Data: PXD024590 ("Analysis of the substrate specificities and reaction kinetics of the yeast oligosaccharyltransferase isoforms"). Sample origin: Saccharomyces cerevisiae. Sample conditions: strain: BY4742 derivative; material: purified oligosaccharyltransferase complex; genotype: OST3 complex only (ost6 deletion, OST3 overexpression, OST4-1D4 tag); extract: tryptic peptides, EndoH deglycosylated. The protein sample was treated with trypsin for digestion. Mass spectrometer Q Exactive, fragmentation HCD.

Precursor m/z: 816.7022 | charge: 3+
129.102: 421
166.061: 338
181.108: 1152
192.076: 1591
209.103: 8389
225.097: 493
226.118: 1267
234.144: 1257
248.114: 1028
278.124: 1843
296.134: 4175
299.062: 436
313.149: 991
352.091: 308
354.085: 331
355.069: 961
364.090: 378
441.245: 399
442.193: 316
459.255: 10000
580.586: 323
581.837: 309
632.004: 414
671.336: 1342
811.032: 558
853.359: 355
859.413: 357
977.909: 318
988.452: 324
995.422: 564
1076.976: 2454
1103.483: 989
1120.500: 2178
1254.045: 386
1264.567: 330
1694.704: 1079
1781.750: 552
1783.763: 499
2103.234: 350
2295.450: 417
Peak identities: y1-H2O (129.10) | a2 (181.11) | b2 (209.10) | int HS (225.10) | int PQ (226.12) | y2 (234.14) | b3-H2O (278.12) | b3 (296.13) | int SPQ (313.15) | y4-H2O (441.25) | int PQTD (442.19) | y4 (459.26) | y6 (671.34) | y8 (859.41) | y9 (988.45) | b18(2+) (995.42) | y19(2+) (1076.98) | y10 (1103.48) | y20(2+) (1120.50)
Leading candidate: AHSPQTDLKDDHDESTPDPQSK - 90%
Theoretical neutral mass: 2447.0837 Da
Backbone bonds with an ion: 8 of 21
Protein: Nucleoporin NUP100/NSP100 (NUP100, Q02629)
Observed mass: 2447.085 Da